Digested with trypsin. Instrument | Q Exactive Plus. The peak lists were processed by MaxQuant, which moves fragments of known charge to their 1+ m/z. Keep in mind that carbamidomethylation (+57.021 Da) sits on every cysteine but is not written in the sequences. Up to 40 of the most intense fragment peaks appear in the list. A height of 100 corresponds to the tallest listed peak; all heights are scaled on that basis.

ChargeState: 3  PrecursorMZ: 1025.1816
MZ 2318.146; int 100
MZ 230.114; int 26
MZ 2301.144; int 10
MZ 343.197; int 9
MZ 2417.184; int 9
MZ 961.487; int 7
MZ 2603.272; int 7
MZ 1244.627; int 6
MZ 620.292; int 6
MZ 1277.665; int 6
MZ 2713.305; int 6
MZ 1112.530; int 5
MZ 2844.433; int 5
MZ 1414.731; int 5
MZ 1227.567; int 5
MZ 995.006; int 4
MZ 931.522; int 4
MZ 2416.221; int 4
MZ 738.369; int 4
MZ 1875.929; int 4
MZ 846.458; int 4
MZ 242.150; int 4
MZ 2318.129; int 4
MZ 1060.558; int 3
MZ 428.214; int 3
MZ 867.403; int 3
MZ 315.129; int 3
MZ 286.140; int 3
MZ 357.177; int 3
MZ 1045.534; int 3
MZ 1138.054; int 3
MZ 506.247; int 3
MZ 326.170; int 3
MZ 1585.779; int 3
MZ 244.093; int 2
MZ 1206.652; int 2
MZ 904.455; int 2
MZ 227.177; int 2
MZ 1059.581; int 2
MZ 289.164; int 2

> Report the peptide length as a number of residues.
The peptide has 27 residues.

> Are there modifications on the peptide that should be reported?
No modification to report.

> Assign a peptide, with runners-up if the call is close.
TQLQDAVPMTLGQEFHAFNVLLNEETK (confident, 99%)

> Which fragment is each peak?
internal LL at 227.177; b2+ at 230.114; internal QL at 242.150; internal QD at 244.093; internal DAV at 286.140; internal QDA at 315.129; b3-NH3+ at 326.170; b3+ at 343.197; internal LQD at 357.177; internal LQDA at 428.214; y4+ at 506.247; y5+ at 620.292; b7-H2O+ at 738.369; y7+ at 846.458; y17++ at 995.006; y18++ at 1045.534; y9+ at 1059.581; y10+ at 1206.652; y22++ at 1244.627; y11+ at 1277.665; y12+ at 1414.731; y16+ at 1875.929; y20-NH3+ at 2301.144; y20+ at 2318.146; y21+ at 2417.184; y23+ at 2603.272; y24-H2O+ at 2713.305; y25+ at 2844.433